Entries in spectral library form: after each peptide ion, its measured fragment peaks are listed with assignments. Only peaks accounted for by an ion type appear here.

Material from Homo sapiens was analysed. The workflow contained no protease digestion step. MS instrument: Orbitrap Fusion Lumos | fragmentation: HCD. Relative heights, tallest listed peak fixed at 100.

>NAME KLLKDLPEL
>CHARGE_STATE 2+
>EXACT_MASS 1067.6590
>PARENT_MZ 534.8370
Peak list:
(132.1020, 42) <y1+>
(243.1338, 95) <y2-H2O+>
(358.1965, 52) <y3+>
(469.2889, 33) <b8++>
(598.4030, 59) <b5+>
(711.4863, 100) <b6+>
(827.4893, 35) <y7+>
(937.5750, 29) <b8+>
(940.5678, 22) <y8+>
Match confidence: 99%

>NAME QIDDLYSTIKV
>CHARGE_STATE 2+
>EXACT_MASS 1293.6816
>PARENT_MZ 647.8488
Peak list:
(136.0757, 20) <imm Y>
(197.1286, 69) <internal-TI-H2O>
(214.1551, 73) <a2+>
(215.1392, 40) <internal-TI>
(225.1235, 22) <b2-NH3+>
(229.1552, 13) <y2-NH3+>
(231.0611, 15) <internal-DD>
(242.1500, 16) <b2+>
(242.1863, 16) <internal-IK>
(246.1813, 92) <y2+>
(340.1499, 21) <b3-NH3+>
(344.1447, 15) <internal-IDD>
(359.2655, 12) <y3+>
(454.1934, 15) <b4-H2O+>
(455.1767, 79) <b4-NH3+>
(547.3457, 53) <y5+>
(567.2775, 12) <b5-H2O+>
(568.2613, 36) <b5-NH3+>
(638.8431, 72) <precursor-H2O++>
(710.4092, 81) <y6+>
(730.3425, 20) <b6-H2O+>
(823.4924, 30) <y7+>
(918.4187, 26) <b8-H2O+>
(938.5209, 29) <y8+>
(1031.5017, 17) <b9-H2O+>
(1053.5460, 100) <y9+>
Match confidence: 99%